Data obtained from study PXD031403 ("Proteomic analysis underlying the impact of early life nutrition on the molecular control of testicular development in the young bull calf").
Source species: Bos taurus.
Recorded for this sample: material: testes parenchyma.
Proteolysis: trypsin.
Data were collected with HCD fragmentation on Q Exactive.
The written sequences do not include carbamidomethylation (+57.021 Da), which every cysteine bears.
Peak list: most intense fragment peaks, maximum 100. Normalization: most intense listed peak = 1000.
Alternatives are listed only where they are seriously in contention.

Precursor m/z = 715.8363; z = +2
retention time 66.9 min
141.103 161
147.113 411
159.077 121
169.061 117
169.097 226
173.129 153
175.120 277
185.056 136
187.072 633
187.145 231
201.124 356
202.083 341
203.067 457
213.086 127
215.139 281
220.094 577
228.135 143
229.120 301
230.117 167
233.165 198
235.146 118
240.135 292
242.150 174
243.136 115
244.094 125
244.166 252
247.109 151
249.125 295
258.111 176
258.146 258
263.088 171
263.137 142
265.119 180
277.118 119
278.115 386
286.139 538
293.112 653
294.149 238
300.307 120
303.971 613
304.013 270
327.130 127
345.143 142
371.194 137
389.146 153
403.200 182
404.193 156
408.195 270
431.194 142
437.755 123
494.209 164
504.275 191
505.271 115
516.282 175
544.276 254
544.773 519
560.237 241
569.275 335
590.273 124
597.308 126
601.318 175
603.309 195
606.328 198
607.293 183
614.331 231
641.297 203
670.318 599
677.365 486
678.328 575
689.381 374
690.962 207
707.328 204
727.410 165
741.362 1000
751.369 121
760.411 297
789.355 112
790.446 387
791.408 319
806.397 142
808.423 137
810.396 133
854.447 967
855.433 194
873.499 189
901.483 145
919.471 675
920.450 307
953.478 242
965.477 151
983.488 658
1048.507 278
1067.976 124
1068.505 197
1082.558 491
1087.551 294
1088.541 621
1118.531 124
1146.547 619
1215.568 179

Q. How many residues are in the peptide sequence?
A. Residues: 12.

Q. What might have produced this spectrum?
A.
1. LFM[+15.9949]AQALQEYNS | 0.99

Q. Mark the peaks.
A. 202.08 y2-H2O, 203.07 y2-NH3, 220.09 y2, 233.17 a2, 408.20 b3, 590.27 b5-NH3, 607.29 b5, 614.33 b6-CH4SO, 678.33 b6, 707.33 parent-NH3^2, 727.41 b7-CH4SO, 791.41 b7, 919.47 b8, 1048.51 b9

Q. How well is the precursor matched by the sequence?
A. Since the calculated m/z is 715.8347, the error works out to +2.3 ppm.

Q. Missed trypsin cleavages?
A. No.

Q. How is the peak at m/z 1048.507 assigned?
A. The peak at m/z 1048.507 comes from b9, that is, the first 9 residues (LFMAQALQE), charge 1+.